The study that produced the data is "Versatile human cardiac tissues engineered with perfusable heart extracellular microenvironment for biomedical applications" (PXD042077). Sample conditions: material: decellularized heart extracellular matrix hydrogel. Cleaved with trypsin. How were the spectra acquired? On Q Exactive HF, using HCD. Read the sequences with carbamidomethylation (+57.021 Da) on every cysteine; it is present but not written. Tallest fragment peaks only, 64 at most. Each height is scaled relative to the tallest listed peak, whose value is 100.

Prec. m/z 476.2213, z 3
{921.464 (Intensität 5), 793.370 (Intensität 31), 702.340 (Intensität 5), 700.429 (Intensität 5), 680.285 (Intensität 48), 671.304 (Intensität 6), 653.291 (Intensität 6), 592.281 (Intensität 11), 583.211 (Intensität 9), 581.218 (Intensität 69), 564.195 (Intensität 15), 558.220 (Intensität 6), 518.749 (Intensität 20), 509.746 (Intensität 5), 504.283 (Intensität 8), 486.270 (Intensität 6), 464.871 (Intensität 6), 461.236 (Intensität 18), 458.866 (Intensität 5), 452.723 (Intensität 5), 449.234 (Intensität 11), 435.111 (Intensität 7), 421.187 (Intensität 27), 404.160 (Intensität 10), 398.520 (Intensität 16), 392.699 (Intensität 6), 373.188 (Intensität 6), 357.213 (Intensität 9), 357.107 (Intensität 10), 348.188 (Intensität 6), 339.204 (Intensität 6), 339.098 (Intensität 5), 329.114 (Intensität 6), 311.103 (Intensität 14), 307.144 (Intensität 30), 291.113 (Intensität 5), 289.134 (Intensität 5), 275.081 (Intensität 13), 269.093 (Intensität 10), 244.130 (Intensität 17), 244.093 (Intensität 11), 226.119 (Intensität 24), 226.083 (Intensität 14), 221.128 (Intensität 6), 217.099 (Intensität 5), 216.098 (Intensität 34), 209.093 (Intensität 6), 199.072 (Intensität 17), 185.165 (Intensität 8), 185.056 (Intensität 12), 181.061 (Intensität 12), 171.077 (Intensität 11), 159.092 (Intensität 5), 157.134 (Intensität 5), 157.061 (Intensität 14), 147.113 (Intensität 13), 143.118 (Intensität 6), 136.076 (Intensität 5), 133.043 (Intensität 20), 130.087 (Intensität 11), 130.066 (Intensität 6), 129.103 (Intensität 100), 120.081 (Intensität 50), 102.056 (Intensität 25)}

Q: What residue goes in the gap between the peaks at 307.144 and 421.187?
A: They sit 114.043 apart, and that matches asparagine (N) (residue mass 114.043).

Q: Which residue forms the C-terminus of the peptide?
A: Lysine [K].

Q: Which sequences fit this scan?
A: NEFDKLVCNCK
Certainty: very strong, 99%

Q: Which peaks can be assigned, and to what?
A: 102.06 imm E | 120.08 imm F | 129.10 y1-H2O | 130.09 y1-NH3 | 133.04 imm C(cam) | 147.11 y1 | 216.10 a2 | 226.08 b2-H2O | 244.09 b2 | 244.13 int(DK) | 275.08 int(CN) | 289.13 y2-H2O | 291.11 y4²⁺ | 307.14 y2 | 357.21 int(DKL) | 373.19 int(LVC) | 404.16 y3-NH3 | 421.19 y3 | 435.11 int(CNC) | 452.72 y7-NH3²⁺ | 461.24 y7²⁺ | 504.28 int(FDKL) | 509.75 y8-H2O²⁺ | 518.75 y8²⁺ | 564.20 y4-NH3 | 581.22 y4 | 592.28 y9²⁺ | 680.29 y5 | 793.37 y6 | 921.46 y7

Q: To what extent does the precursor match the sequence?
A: Theoretical m/z = 476.2200, thus error = +2.8 ppm.